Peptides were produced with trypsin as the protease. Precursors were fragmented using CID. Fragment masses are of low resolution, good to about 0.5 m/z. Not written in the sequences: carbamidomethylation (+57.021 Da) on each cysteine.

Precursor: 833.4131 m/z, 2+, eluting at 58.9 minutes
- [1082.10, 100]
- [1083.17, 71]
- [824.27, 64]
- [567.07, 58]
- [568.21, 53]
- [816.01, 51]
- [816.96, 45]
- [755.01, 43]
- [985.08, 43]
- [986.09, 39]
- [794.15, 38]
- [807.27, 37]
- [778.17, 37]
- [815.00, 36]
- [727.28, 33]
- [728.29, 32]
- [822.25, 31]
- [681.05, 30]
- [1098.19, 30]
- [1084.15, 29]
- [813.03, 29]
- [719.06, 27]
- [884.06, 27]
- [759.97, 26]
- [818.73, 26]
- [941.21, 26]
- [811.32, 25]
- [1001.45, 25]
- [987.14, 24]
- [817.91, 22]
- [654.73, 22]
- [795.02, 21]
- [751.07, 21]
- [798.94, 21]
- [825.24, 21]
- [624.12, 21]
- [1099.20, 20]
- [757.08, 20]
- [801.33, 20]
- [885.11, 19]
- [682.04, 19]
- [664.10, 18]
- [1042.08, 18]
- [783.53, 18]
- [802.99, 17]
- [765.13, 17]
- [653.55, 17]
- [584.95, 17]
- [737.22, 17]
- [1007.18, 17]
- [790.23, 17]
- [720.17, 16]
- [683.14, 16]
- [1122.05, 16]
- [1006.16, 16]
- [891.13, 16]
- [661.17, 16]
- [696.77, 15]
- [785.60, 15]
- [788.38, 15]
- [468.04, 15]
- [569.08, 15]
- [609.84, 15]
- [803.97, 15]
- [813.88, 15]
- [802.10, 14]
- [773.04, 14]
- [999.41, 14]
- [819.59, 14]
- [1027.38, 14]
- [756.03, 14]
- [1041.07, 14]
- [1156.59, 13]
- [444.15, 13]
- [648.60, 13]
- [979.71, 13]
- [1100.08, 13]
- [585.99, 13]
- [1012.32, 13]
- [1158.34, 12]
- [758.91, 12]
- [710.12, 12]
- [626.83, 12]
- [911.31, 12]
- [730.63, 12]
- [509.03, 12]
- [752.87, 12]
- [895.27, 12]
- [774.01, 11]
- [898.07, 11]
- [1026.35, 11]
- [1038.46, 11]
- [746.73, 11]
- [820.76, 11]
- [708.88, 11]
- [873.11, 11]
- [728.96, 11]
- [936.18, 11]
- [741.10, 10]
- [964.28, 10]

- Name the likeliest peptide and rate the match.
  VLNQLLTEMDGM(ox)SAK (confidence 90%); or VLNQLLTEM(ox)DGMSAK (confidence 5%)
Positional isomers that this scan does not fully resolve.

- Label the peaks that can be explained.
  509.03 [y5]; 624.12 [y6]; 664.10 [b6-NH3]; 681.05 [b6]; 727.28 [y13(2+)]; 755.01 [y7]; 756.03 [y7 M+1]; 824.27 [precursor-H2O(2+)]; 884.06 [y8]; 885.11 [y8 M+1]; 911.31 [b8]; 985.08 [y9]; 1098.19 [y10]; 1099.20 [y10 M+1]